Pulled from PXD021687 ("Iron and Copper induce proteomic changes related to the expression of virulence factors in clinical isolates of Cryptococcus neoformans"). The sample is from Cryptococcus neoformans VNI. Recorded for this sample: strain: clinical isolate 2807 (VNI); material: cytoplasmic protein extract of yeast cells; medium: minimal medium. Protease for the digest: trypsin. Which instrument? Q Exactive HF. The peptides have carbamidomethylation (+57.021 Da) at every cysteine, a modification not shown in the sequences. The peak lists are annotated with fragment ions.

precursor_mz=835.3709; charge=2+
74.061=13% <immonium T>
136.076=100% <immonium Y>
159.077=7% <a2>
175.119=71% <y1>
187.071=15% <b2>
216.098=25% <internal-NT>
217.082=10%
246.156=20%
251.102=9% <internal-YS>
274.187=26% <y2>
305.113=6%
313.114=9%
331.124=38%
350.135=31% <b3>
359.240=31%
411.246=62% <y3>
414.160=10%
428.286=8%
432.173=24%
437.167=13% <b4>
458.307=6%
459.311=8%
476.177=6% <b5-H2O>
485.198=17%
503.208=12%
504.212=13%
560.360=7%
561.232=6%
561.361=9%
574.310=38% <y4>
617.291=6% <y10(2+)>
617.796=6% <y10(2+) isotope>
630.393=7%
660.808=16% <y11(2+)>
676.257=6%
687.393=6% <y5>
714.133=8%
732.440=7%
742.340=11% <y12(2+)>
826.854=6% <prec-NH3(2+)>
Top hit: DAYSGNTCNLYHVR
Reliability: 0.99
PTMs: only the fixed ones | Formula: C70H104N22O24S | Cleavages seen: 8 of 13 | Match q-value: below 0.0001 | From protein: proteasome endopeptidase complex (CNAG_05770, J9VWK9) | Measured neutral mass: 1668.727 Da